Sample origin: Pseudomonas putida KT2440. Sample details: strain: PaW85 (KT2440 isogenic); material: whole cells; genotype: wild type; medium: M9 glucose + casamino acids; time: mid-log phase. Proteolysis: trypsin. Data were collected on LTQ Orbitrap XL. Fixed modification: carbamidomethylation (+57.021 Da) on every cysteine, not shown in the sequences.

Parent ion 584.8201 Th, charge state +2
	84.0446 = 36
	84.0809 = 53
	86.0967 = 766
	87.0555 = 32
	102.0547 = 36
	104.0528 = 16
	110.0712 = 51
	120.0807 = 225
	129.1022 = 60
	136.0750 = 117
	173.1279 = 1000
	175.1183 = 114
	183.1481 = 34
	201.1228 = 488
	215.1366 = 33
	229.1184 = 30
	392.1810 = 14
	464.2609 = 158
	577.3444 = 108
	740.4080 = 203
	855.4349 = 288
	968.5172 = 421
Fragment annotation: 175.1183 y1+ +R, 464.2609 y4+ +AFA, 577.3444 y5+ +L, 740.4080 y6+ +Y, 855.4349 y7+ +D, 968.5172 y8+ +L, 201.1228 b2+ +SI, 173.1279 a2+, 229.1184 int(LD), 392.1810 int(LDY), 86.0967 imm. L/I, 120.0807 imm. F, 136.0750 imm. Y
Shortlist:
1. SILDYLAFAR | 70%
2. SIIDYLAFAR | 25%